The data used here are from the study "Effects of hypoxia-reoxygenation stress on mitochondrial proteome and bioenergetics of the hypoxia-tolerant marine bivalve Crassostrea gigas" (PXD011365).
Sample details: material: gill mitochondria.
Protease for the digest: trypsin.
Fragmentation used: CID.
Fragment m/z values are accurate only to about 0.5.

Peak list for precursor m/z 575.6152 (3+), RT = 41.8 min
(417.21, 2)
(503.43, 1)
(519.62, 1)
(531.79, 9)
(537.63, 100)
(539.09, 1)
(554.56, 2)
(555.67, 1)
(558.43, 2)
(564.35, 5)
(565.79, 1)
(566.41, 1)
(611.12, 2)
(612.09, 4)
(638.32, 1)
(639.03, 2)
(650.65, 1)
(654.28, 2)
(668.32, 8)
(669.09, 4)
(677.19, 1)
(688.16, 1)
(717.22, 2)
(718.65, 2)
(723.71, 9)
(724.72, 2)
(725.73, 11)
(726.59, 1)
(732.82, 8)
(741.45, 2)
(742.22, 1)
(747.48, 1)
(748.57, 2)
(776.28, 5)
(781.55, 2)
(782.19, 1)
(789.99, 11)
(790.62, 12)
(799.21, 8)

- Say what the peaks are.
  537.63 -> y12+++; 612.09 -> b9++; 668.32 -> b10++ +L; 725.73 -> b11++ +N; 789.99 -> b12++ +E; 558.43 -> b4-NH3+

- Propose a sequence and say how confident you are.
  DFRREENQFLNEK
Certainty: 99%